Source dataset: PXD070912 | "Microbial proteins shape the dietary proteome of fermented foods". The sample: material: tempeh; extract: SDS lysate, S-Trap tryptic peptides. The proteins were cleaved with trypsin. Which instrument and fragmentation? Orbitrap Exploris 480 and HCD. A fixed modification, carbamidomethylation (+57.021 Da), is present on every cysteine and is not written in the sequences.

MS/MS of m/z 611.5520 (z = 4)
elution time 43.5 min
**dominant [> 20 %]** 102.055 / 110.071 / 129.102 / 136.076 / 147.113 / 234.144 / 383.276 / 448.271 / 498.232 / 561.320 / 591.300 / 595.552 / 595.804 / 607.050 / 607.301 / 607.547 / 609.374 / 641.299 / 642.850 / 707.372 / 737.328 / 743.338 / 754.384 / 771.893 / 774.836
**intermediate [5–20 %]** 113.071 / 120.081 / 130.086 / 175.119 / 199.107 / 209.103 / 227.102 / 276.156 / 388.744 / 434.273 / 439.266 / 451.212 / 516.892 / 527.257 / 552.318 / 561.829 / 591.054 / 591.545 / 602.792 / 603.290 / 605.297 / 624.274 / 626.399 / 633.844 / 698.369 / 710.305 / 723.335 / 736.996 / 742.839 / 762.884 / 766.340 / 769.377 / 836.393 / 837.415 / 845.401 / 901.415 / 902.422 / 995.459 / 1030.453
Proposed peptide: RLLPEKGTPEYEEM(ox)INNHEK (very high, 99%)
Matched intensity: 71% | Backbone bonds with an ion: 12 of 19 | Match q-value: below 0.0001 | Stretches of unproven order: R1-L3, P4-E5, K6-T8, P9-E10, N17-H18
Labelled peaks: 129.102 y1-H2O | 102.055 Imm-E | 383.276 b3 | 136.076 Imm-Y | 774.836 y12++ | 110.071 Imm-H | 641.299 y5 | 607.301 precursor-NH3++++ | 609.374 b5 | 607.547 precursor-NH3++++ 13C | 595.804 precursor-CH4SO++++ 13C | 561.320 b10++ | 771.893 b13++ | 607.050 precursor-H2O++++ | 595.552 precursor-CH4SO++++ | 754.384 y6 | 707.372 b12++ | 448.271 b8++ | 147.113 y1 | 642.850 b11++ | 227.102 internal-PE | 742.839 y12-CH4SO++ | 552.318 b10-H2O++ | 837.415 y7-CH4SO | 516.892 y12+++ | 527.257 y4 | 130.086 y1-NH3 | 624.274 y5-NH3 | 901.415 y7 | 762.884 b13-H2O++ | 633.844 b11-H2O++ | 698.369 b12-H2O++ | 439.266 b8-H2O++ | 1030.453 y8 | 199.107 internal-TP | 276.156 y2 | 451.212 y7++ | 388.744 b7-H2O++